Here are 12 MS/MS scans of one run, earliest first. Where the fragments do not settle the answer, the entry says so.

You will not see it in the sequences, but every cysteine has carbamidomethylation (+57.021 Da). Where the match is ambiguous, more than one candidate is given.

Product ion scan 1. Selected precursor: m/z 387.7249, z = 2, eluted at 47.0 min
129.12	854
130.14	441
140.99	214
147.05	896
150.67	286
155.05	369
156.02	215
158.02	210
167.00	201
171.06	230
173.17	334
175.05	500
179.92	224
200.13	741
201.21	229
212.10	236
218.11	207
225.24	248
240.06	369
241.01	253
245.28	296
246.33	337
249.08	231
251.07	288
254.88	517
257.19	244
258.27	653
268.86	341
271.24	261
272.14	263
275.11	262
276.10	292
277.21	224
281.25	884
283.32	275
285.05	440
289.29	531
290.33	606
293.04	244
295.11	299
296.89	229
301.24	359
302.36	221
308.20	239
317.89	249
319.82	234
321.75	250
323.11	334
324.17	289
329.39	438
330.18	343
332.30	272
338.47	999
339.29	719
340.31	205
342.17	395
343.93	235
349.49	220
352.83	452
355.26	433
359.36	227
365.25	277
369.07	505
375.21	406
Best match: KATTPEK - 0.65; alternatively EDKIAAK - 0.15
Peak labels (first sequence): 147.05 (y1) | 200.13 (b2) | 301.24 (b3) | 276.10 (y2)

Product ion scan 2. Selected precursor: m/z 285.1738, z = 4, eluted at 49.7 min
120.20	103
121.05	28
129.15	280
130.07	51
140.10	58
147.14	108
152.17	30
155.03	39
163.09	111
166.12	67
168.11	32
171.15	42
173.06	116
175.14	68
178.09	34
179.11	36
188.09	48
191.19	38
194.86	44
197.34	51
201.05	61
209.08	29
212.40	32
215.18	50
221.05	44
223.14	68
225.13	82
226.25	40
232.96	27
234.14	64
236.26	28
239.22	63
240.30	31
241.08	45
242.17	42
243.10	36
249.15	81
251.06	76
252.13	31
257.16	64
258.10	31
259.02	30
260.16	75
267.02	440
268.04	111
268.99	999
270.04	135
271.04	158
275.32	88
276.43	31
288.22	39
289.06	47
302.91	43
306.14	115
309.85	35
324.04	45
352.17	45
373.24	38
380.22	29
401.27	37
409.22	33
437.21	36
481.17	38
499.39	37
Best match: IHEGLAEIKK - 0.90
Formula: C51H88N14O15 | Monoisotopic mass: 1136.6554 Da | Backbone bonds with an ion: 4 of 9 | From protein: Argininosuccinate lyase (ARG4, P04076)
Peak labels: 267.02 (b5-H2O++) | 129.15 (y1-H2O) | 147.14 (y1) | 275.32 (y2) | 437.21 (b4) | 380.22 (b3)

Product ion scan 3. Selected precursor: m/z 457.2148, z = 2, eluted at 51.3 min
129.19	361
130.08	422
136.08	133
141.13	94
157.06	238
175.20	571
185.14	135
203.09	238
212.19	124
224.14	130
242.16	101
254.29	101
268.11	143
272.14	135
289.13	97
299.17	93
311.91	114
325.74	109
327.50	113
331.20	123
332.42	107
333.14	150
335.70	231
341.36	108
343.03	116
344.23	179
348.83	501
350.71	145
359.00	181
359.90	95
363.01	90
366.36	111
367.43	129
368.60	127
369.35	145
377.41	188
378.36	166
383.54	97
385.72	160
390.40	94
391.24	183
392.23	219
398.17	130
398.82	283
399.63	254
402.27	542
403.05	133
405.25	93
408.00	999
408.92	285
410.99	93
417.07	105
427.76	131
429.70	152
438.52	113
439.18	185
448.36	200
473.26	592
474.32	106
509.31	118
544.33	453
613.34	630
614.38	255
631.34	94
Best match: T[+79.9663]TSAAGGIR - 0.45; alternatively TTS[+79.9663]AAGGIR - 0.20; alternatively TT[+79.9663]SAAGGIR - 0.15
From protein: Tyrosine-protein phosphatase CDC14 (CDC14, Q00684)
Peak labels (first sequence): 408.00 (precursor-H3PO4++) | 473.26 (y5) | 175.20 (y1) | 402.27 (y4) | 544.33 (y6) | 448.36 (precursor-H2O++) | 272.14 (b3-H3PO4) | 185.14 (b2-H3PO4) | 474.32 (y5 isotope) | 631.34 (y7)

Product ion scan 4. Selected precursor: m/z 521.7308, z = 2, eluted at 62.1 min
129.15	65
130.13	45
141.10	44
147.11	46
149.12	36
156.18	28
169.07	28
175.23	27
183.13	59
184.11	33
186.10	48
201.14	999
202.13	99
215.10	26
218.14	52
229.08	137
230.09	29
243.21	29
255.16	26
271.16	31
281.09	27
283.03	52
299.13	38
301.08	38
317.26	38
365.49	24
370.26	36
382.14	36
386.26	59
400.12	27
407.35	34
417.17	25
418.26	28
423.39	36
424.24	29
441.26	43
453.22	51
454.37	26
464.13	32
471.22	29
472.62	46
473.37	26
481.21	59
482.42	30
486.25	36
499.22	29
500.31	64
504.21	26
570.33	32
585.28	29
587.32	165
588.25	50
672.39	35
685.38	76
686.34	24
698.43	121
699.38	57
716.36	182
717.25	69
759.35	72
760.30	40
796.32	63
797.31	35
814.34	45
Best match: DLESNS[+79.9663]VAK - 0.80; alternatively DLES[+79.9663]NSVAK - 0.10
From protein: Sulfate permease 2 (SUL2, Q12325)
Peak labels (first sequence): 201.14 (a2) | 716.36 (y7-H3PO4) | 587.32 (y6-H3PO4) | 229.08 (b2) | 685.38 (y6) | 717.25 (y7-H3PO4 isotope) | 500.31 (y5-H3PO4) | 796.32 (y7-H2O) | 386.26 (y4-H3PO4) | 218.14 (y2) | 588.25 (y6-H3PO4 isotope) | 147.11 (y1) | 814.34 (y7) | 317.26 (y3) | 686.34 (y6 isotope)

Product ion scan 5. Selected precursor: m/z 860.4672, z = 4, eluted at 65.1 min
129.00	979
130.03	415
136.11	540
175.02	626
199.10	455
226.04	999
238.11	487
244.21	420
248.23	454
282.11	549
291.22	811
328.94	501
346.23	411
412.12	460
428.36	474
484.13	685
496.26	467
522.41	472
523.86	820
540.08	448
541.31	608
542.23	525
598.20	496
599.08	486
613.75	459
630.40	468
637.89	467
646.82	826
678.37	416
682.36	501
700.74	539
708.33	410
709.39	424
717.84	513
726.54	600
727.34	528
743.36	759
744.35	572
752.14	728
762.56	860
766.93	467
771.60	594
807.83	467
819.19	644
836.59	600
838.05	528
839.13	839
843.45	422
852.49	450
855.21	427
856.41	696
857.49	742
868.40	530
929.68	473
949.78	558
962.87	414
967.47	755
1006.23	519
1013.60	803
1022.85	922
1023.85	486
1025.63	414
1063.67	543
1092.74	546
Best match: none found

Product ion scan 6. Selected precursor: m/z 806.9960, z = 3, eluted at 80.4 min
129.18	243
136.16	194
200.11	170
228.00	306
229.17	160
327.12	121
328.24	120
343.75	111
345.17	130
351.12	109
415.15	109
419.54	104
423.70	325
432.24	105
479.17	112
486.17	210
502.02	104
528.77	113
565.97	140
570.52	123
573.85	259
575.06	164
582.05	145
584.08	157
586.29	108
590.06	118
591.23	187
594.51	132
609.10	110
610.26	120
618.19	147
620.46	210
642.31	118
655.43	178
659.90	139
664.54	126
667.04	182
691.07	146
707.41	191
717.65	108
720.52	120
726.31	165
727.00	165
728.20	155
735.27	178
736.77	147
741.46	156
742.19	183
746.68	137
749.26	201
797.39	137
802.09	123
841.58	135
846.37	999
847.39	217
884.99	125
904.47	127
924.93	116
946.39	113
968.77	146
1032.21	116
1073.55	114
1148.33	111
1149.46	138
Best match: unidentified

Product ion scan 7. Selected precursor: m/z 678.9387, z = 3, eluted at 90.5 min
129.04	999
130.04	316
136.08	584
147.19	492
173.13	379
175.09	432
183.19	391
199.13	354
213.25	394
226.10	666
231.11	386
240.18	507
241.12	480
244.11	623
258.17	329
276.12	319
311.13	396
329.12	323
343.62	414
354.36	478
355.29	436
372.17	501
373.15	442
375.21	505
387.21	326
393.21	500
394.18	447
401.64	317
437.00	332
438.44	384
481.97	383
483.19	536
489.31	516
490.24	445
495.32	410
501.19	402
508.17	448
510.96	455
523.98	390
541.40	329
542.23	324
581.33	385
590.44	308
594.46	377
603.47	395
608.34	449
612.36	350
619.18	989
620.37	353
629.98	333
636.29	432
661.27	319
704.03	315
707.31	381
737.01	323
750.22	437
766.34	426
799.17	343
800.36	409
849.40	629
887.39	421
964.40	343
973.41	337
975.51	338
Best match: EQNEETELDT[+79.9663]FEDNNK - 0.90; alternatively EQNEET[+79.9663]ELDTFEDNNK - 0.05
Formula: C79H120N21O40P | Monoisotopic mass: 2033.7739 Da | Backbone bonds with an ion: 9 of 15 | From protein: Pescadillo homolog (NOP7, P53261)
Peak labels (first sequence): 619.18 (y5) | 849.40 (y7-H3PO4) | 375.21 (y3) | 372.17 (b3) | 147.19 (y1) | 490.24 (y4) | 766.34 (y6) | 501.19 (b4) | 620.37 (y5 isotope) | 973.41 (b8) | 258.17 (b2)

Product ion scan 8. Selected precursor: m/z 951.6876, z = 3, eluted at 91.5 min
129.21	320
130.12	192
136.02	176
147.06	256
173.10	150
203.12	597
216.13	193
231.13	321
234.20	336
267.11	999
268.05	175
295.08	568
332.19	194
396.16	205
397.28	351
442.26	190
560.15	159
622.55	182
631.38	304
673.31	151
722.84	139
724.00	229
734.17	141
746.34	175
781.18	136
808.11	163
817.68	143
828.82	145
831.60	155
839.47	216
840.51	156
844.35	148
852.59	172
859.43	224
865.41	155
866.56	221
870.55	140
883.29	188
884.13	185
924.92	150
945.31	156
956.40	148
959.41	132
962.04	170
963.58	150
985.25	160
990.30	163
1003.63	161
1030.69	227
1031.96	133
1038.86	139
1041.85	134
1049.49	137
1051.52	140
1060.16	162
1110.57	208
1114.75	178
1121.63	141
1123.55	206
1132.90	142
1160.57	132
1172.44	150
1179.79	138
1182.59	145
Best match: unidentified

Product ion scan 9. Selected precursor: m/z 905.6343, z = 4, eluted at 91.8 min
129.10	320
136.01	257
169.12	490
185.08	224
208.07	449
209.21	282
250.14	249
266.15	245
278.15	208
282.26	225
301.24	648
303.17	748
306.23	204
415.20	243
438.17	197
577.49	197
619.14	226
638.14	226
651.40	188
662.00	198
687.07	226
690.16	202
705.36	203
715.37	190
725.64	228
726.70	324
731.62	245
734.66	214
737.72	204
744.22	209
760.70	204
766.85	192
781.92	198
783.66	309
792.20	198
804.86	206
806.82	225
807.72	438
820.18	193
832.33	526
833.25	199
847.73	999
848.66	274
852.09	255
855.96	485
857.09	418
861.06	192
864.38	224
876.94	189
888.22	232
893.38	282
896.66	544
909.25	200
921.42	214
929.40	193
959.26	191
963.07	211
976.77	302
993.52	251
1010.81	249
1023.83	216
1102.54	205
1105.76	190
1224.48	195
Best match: none found

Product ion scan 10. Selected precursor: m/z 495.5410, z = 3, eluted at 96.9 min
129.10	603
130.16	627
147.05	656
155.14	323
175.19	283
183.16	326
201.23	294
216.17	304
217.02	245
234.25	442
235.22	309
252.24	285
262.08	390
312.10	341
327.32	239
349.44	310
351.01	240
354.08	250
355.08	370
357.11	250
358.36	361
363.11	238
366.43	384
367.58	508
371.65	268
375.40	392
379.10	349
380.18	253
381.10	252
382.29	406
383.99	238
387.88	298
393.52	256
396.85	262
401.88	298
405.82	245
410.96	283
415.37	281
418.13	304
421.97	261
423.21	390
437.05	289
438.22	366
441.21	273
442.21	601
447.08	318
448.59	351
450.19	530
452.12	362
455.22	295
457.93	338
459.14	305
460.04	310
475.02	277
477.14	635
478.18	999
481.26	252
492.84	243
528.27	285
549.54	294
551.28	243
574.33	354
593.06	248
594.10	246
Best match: unidentified

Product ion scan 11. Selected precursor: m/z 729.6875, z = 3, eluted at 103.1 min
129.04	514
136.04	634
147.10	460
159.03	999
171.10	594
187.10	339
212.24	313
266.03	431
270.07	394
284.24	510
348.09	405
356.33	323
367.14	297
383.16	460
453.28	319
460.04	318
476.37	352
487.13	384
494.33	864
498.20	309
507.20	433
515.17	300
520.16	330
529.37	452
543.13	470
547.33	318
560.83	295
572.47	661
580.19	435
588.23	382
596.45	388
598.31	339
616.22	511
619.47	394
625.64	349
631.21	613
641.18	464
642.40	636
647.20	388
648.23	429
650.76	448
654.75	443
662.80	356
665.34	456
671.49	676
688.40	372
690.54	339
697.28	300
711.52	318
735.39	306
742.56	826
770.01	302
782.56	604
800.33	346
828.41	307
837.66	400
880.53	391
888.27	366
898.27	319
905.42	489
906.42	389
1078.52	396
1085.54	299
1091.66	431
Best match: TRSTST[+79.9663]PSPTWYTFPLHK - 0.25; alternatively TRSTS[+79.9663]TPSPTWYTFPLHK - 0.20; alternatively T[+79.9663]RSTSTPSPTWYTFPLHK - 0.20; alternatively TRST[+79.9663]STPSPTWYTFPLHK - 0.15
Peak labels (first sequence): 159.03 (imm W) | 494.33 (y4) | 742.56 (y6) | 136.04 (imm Y) | 284.24 (y2) | 905.42 (y7) | 147.10 (y1) | 1091.66 (y8) | 898.27 (b8) | 498.20 (b9++) | 697.28 (precursor-H3PO4+++) | 515.17 (b5-H2O)

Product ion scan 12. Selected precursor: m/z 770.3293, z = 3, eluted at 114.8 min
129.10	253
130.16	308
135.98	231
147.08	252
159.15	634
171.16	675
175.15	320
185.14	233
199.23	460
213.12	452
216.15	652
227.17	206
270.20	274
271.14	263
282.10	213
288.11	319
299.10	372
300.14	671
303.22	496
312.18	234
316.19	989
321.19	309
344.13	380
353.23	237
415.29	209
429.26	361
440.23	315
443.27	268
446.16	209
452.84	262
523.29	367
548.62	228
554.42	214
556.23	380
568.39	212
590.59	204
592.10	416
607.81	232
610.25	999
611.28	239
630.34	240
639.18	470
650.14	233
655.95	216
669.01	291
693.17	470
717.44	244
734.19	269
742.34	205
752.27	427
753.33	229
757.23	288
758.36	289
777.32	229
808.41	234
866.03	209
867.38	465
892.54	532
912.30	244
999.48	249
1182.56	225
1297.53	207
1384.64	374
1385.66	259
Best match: WELPDSVSDDS[+79.9663]MDLAQHQR - 0.95
Formula: C93H142N27O38PS | Monoisotopic mass: 2307.9467 Da | Backbone bonds with an ion: 10 of 18 | From protein: Protein phosphatase 2C homolog 1 (PTC1, P35182)
Peak labels: 316.19 (b2) | 159.15 (imm W) | 892.54 (y15++) | 303.22 (y2) | 639.18 (y5) | 867.38 (y7) | 752.27 (y6) | 429.26 (b3) | 175.15 (y1) | 288.11 (a2) | 440.23 (y3) | 753.33 (y6 isotope) | 1182.56 (y10-H3PO4) | 568.39 (y4) | 1297.53 (y11-H3PO4)

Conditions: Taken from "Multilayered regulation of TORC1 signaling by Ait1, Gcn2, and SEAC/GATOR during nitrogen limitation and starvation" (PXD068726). Species of origin: Saccharomyces cerevisiae. Proteolytic enzyme: trypsin. Analysis was carried out on Orbitrap Fusion Lumos. Fragment tolerance: 0.5 m/z.